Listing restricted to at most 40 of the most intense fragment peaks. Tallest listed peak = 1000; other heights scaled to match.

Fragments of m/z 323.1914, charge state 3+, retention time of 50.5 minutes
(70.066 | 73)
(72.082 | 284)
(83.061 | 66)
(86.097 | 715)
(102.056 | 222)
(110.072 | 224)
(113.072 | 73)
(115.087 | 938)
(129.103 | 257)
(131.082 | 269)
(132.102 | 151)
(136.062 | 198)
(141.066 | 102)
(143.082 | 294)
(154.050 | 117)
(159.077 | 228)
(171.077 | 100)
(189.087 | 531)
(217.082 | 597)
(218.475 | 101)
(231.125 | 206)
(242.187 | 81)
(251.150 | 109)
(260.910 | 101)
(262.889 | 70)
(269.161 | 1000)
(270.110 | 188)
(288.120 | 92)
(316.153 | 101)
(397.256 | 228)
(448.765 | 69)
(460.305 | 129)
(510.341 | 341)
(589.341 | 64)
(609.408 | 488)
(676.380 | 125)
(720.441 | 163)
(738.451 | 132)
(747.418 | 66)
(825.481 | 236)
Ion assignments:
y1 +L	132.102
y2 +H	269.161
y3 +K	397.256
y4 +L	510.341
y5 +V	609.408
y6 +E	738.451
y7 +S	825.481
y8(2+) +A	448.765
b2 +AA	143.082
y2-H2O	251.150
y6-H2O	720.441
a2	115.087
internal-AS-CO	131.082
internal-AS-H2O	141.066
internal-AS	159.077
internal-SE-CO	189.087
internal-SE	217.082
internal-LK	242.187
internal-ASE-H2O	270.110
internal-ASE	288.120
internal-SEV	316.153
imm. V	72.082
imm. L/I	86.097
imm. E	102.056
imm. H	110.072
What it could be:
1. AASEVLKHL | almost certain, 99%
Theoretical neutral mass: 966.5498 Da; Mass error: +2.6 ppm; Intensity explained: 82%; Taxon: Homo sapiens

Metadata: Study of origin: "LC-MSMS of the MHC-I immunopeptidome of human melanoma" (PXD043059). Sample origin: Homo sapiens. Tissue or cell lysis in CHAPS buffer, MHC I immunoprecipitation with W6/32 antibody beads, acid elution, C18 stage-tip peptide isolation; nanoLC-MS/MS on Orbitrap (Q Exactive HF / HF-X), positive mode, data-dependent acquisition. Experimental condition: extract: MHC class I immunoprecipitated peptides. The peptides were measured without protease digestion.